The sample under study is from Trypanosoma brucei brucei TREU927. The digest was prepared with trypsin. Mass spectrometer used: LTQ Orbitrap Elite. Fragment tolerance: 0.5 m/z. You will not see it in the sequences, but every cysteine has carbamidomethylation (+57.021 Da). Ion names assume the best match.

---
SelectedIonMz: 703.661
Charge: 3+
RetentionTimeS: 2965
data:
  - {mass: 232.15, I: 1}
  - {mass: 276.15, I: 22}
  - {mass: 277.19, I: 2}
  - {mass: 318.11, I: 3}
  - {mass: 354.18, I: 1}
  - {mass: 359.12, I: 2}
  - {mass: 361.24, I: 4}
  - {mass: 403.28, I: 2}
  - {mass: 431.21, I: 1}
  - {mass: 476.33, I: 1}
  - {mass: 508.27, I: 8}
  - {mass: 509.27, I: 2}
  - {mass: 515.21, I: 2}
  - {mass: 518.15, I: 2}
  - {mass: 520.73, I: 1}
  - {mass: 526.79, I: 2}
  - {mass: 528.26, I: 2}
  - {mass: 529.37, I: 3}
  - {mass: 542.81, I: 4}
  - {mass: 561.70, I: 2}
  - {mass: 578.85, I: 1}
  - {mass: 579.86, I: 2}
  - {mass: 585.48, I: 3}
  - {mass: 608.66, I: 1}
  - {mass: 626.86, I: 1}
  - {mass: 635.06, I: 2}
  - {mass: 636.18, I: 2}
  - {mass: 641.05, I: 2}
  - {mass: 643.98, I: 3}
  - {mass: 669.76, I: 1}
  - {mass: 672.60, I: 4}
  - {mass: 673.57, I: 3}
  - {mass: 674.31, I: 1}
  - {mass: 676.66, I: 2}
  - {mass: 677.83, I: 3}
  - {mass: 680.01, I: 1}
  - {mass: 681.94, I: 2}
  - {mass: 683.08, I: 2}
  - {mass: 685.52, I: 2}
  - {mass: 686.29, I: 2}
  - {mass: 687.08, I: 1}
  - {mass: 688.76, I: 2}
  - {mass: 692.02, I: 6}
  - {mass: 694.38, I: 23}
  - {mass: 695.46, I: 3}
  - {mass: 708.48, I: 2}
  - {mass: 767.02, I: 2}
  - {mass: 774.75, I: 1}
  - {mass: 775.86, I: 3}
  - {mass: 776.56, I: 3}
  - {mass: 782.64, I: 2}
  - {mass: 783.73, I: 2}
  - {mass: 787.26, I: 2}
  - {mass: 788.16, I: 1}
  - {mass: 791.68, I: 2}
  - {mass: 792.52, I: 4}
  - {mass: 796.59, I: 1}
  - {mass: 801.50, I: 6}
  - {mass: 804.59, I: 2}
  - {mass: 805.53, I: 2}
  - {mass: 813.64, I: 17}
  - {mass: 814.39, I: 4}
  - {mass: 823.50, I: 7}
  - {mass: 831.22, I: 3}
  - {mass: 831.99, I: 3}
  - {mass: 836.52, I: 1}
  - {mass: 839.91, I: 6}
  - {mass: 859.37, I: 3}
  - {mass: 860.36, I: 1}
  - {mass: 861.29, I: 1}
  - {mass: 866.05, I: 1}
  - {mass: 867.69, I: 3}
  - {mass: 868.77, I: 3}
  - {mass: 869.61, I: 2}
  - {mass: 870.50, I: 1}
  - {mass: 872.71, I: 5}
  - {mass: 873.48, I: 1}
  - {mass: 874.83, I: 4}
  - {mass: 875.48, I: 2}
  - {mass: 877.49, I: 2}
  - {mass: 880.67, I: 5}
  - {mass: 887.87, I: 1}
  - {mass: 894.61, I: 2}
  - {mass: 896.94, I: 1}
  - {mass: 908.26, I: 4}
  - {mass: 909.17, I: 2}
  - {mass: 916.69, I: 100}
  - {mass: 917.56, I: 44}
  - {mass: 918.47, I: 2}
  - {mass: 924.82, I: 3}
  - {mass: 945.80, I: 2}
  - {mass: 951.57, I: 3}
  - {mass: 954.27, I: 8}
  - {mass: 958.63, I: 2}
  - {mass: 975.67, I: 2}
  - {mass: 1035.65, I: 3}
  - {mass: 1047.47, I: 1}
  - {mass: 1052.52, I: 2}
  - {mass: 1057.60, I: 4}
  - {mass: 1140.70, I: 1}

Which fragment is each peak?
b3 at 318.11; y3 at 361.24; y4 at 508.27; y4 iso1 at 509.27; b9^2 at 529.37; b10^2 at 579.86; b11^2 at 643.98; y5 at 694.38; y5 iso1 at 695.46; b13^2 at 801.50; y6 at 823.50; y13^2 at 839.91; b7 at 859.37; b7 iso1 at 860.36; y7 at 951.57; b8 at 958.63; y8 at 1052.52; b9 at 1057.60

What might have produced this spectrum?
SDDLQYHVVTQEWFGER
Chance of being right: 99%

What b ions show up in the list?
b3, b7, b8, b9, b10, b11 and b13.

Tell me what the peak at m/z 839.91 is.
The annotation at m/z 839.91 is y13^2, which stands for the last 13 residues (QYHVVTQEWFGER), charge 2+.